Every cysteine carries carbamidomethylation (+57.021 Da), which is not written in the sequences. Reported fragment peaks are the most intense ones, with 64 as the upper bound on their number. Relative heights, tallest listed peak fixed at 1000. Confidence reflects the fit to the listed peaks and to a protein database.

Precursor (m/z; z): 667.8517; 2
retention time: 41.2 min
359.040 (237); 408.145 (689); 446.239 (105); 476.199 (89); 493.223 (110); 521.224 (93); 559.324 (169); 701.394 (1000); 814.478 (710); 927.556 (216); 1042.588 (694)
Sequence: YEDLLAAIEAAR - confident
PTMs: none; Chemical formula: C59H95N15O20; Mass error: +0.8 ppm; Bonds covered: 6 of 11; Order taken from the database: Y1-E2, E9-R12
Ions assigned: 408.145 is b3; 446.239 is y4; 521.224 is b4; 559.324 is y5; 701.394 is y7; 814.478 is y8; 927.556 is y9; 1042.588 is y10

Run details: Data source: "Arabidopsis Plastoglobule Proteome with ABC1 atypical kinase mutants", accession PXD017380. Species of origin: Arabidopsis thaliana. Sample details: strain: Col-0; time: 2.5 weeks growth; medium: soil, 16 hour photoperiod. Digestion was done with trypsin. The peptides were measured on Q Exactive.